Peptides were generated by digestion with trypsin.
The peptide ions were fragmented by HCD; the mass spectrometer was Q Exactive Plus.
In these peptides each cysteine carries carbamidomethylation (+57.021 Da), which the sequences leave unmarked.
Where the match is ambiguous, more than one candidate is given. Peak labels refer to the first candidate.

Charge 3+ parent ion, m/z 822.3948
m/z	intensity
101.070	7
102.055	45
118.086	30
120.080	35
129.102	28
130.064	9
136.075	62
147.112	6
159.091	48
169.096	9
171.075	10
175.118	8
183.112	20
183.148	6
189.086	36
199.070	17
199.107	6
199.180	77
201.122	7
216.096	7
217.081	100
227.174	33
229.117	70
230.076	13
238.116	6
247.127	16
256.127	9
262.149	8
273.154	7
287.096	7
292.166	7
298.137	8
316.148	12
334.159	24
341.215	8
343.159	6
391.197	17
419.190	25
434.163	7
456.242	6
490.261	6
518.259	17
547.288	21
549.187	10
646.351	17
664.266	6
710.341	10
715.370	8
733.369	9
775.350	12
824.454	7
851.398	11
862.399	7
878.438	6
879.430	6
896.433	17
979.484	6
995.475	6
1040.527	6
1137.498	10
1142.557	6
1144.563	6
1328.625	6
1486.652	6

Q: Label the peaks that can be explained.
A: {"101.070": "imm Q", "102.055": "imm E", "118.086": "y1", "120.080": "imm F", "136.075": "imm Y", "159.091": "imm W", "189.086": "internal SE-CO", "199.070": "internal SE-H2O", "199.107": "internal PT", "199.180": "a2", "216.096": "internal SQ", "217.081": "internal SE", "227.174": "b2", "229.117": "y2-H2O", "230.076": "internal ND", "238.116": "internal PTG-H2O", "247.127": "y2", "256.127": "internal PTG", "287.096": "internal NDG", "292.166": "internal YK", "316.148": "y3-H2O", "334.159": "y3", "341.215": "b3", "343.159": "internal IND", "419.190": "internal PTGY", "434.163": "internal NDGF", "456.242": "b4", "490.261": "y9++", "518.259": "internal PTGYV", "775.350": "b7", "851.398": "y8", "979.484": "y9", "1137.498": "b10", "1142.557": "y10", "1328.625": "y11", "1486.652": "b12"}

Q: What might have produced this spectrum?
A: {"LINDGFDFSQWYKPTGYVSEV": 0.99}

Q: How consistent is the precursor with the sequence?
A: Error in ppm: +1.6 (calculated m/z 822.3935).

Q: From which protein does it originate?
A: Inositol-1-monophosphatase (Mp_3g22450, A0AAF6B3L8), residues 355 to 375 (other genes whose proteins hold it: 1).